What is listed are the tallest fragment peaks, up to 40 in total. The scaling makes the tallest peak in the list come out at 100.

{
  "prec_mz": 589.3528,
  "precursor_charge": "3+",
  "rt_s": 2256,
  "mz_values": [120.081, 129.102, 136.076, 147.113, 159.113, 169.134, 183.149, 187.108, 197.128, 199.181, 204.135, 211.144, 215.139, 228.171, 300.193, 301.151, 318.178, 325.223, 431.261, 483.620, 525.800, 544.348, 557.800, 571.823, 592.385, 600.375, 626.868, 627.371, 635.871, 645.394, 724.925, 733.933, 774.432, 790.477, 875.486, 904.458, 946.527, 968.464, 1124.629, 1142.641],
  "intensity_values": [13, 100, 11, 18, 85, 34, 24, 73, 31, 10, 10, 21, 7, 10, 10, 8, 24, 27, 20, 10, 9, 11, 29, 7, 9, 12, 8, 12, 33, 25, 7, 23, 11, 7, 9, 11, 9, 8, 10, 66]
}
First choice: SVIPVKPVATETLINGK, probability 0.99
PTMs: none
Theoretical neutral mass: 1765.0349 Da
Backbone bonds with an ion: 13 of 16
Measured neutral mass: 1765.037 Da
Matched peaks: 129.102 (y1-H2O), 147.113 (y1), 159.113 (a2), 169.134 (PV-CO internal), 183.149 (IP-CO internal), 187.108 (b2), 197.128 (PV internal), 204.135 (y2), 211.144 (IP internal), 215.139 (TL internal), 228.171 (VK internal), 300.193 (b3), 301.151 (y3-NH3), 318.178 (y3), 325.223 (PVK internal), 431.261 (y4), 544.348 (y5), 571.823 (y11²⁺), 592.385 (PVKPVA internal), 626.868 (y12-H2O²⁺), 627.371 (y12-H2O²⁺ 13C), 635.871 (y12²⁺), 645.394 (y6), 733.933 (y14²⁺), 774.432 (y7), 790.477 (y15²⁺), 875.486 (y8), 946.527 (y9), 1124.629 (y11-H2O), 1142.641 (y11)

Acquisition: The sample: run type: standard. Peptide fragmentation: HCD. The peptides are synthetic standards.